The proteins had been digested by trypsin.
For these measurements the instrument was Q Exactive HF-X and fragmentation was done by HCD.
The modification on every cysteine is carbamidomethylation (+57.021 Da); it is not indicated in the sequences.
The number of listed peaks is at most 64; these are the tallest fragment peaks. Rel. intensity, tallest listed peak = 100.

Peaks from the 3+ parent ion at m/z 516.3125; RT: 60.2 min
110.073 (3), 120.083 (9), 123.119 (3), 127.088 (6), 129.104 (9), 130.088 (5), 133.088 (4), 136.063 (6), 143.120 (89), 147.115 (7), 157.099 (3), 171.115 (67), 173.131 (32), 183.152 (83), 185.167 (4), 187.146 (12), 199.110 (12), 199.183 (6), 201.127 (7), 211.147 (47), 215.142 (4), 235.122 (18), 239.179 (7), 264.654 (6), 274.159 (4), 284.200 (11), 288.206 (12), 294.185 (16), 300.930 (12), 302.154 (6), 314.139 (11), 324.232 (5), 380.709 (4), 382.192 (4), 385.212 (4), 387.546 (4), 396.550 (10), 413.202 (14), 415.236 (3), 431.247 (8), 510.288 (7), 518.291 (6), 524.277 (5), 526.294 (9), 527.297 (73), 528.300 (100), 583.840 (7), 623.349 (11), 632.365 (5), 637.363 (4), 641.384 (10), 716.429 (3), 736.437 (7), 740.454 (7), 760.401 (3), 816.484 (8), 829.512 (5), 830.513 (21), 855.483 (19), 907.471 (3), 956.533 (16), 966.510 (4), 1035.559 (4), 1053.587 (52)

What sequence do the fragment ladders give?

The neutral mass calculated from the precursor m/z 516.3125 and charge 3+ is 1545.916 Da.

y series (read from the C-terminus; start 19.018, water plus a proton):
y1 147.115: +128.097 = K
y2 294.185: +147.070 = F
y3 431.247: +137.062 = H
y4 528.300: +97.053 = P
y5 641.384: +113.084 = L/I
y6 740.454: +99.070 = V
y7 855.483: +115.029 = D
y8 956.533: +101.050 = T
y9 1053.587: +97.054 = P
MH+ exceeds the last y ion by 493.34, corresponding to a stretch of undetermined residues

b ions read from the N-terminal end; the starting point is a proton (1.007):
b2 171.115: +170.108 = a gap consistent with A + V, or G + L/I
b3 284.200: +113.085 = L/I

Joining the ladders at b 284.200 and y 1053.587: 210.14 = a gap consistent with L/I + P

That gives [gap 170.108]L[gap 210.14]PTDVLPHFK; these steps do not settle the rest. L is written for L/I.

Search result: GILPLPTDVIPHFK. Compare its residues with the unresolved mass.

- GI: calculated 170.106, observed 170.108
- PL: calculated 210.137, observed 210.14
Total: 1545.892 Da calculated, 1545.916 Da from the precursor.

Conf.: confident, 99%
Peak annotations:
mz,ion
110.073,immonium H
120.083,immonium F
129.104,y(1)-H2O
130.088,y(1)-NH3
143.120,a(2)
147.115,y(1)
171.115,b(2)
183.152,internal LP-CO
199.110,internal PT
211.147,internal LP
235.122,internal PH
264.654,y(4)²⁺
284.200,b(3)
294.185,y(2)
314.139,internal PTD
324.232,internal ILP
382.192,internal PHF
431.247,y(3)
510.288,y(4)-H2O
518.291,y(9)-H2O²⁺
524.277,internal PLPTD
526.294,internal PTDVI
527.297,y(9)²⁺
528.300,y(4)
583.840,y(10)²⁺
623.349,internal PLPTDV
632.365,y(11)²⁺
641.384,y(5)
740.454,y(6)
855.483,y(7)
956.533,y(8)
1053.587,y(9)